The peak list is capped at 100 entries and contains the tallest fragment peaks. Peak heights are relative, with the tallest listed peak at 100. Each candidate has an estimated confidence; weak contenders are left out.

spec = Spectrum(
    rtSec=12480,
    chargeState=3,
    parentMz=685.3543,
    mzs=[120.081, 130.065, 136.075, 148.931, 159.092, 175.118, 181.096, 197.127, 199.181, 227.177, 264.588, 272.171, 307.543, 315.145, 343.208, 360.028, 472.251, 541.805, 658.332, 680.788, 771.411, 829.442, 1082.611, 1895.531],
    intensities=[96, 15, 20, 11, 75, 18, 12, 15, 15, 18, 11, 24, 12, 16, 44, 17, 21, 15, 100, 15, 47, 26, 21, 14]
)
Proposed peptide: WQQLWETPTLLWEAPR 99%
Modifications: none
Chemical formula: C98H140N24O25
Precursor mass error: -0.5 ppm
Share of listed intensity explained: 61%
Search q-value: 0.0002
Source protein: Lipase maturation factor 2 (LMF2, Q9BU23)
Position in protein: 54-69
Species: Homo sapiens
Precursor neutral mass: 2053.041 Da
Labelled peaks: y1 at 175.118, y2 at 272.171, y3 at 343.208, y4 at 472.251, y5 at 658.332, y6 at 771.411, y9 at 1082.611, y9++ at 541.805, b2 at 315.145, internal LL-CO at 199.181, internal LL at 227.177, immonium W at 159.092

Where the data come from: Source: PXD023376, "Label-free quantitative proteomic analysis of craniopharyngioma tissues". The sample comes from Homo sapiens. Experimental condition: material: tumor tissue; clinical group: adamantinomatous craniopharyngioma. Protein cleavage by trypsin. Instrument = Q Exactive Plus; fragmentation = HCD.